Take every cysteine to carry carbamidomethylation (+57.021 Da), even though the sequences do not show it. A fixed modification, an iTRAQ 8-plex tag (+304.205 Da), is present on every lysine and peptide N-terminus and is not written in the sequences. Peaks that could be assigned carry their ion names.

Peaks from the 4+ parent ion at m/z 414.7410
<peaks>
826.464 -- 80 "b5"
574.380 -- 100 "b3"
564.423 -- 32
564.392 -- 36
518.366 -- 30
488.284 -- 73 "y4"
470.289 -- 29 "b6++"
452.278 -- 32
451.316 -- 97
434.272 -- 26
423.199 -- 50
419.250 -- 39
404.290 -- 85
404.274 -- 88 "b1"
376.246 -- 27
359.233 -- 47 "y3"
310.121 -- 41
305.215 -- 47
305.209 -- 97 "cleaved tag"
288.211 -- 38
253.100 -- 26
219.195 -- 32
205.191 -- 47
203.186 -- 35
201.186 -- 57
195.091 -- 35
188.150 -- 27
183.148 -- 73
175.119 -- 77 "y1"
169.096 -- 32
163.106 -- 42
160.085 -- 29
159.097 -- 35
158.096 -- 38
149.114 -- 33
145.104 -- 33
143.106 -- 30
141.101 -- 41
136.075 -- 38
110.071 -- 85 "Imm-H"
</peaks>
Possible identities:
  VLGHDITQEAIR [near certain]
Mods: only the fixed ones
Chemical formula: C65[13C]7H122N21[15N]O22
Monoisotopic mass: 1654.9309 Da
Precursor mass error: +2.4 ppm
Cleavages seen: 7 of 11
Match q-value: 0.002
Species: Felis catus
Precursor neutral mass: 1654.935 Da
Order not fixed by the main ion series: L2-G3, H4-D5, T7-Q8, A10-I11

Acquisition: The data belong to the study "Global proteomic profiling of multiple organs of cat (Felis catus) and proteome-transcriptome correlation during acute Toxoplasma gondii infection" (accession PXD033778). The material is from Felis catus. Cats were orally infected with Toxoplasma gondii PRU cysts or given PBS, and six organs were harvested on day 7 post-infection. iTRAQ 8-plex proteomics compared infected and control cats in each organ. The sample: time: 7 days post-infection. The digestion used trypsin. Measured on TripleTOF 5600.